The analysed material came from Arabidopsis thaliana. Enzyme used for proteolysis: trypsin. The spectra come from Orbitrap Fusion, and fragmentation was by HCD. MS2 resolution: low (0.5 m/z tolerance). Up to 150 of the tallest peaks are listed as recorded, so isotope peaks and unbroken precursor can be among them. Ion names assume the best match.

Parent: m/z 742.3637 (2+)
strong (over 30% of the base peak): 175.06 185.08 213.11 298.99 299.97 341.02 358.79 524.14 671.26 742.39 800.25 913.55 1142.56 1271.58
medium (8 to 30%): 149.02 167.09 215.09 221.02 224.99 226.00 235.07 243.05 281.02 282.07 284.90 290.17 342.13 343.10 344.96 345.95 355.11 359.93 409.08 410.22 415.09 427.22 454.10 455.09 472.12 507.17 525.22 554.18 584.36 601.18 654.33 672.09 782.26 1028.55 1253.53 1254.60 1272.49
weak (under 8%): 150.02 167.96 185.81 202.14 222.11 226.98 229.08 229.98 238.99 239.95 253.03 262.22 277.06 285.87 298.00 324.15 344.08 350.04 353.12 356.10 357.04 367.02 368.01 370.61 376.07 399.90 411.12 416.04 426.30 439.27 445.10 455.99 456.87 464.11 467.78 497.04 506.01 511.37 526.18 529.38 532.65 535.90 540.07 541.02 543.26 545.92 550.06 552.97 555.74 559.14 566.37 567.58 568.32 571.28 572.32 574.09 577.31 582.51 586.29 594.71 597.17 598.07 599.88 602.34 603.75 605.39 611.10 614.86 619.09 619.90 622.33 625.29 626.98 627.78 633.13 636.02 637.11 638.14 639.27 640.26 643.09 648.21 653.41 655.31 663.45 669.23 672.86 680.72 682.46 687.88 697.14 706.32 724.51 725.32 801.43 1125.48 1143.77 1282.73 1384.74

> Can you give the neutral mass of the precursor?
M = (m/z − 1.00728) × 2 = 1482.713 Da.

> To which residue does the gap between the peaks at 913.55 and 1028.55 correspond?
Here the gap is 115.00, a match for aspartate (D) with its residue mass of 115.03.

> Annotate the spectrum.
175.06: y1
290.17: y2
427.22: y3
524.14: y4
671.26: y5
800.25: y6
913.55: y7
1028.55: y8
1142.56: y9
1271.58: y10
1384.74: y11
213.11: b2
571.28: b5
409.08: y3-18
410.22: y3-17
507.17: y4-17
654.33: y5-17
782.26: y6-18
1125.48: y9-17
1253.53: y10-18
324.15: b3-18
439.27: b4-17
554.18: b5-17
185.08: a2
543.26: a5
525.22: y4 13C
655.31: y5-17 13C
672.09: y5 13C
801.43: y6 13C
1254.60: y10-18 13C
1272.49: y10 13C

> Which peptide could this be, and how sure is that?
{"VLENDLEFPHDR": "near certain, 99%"}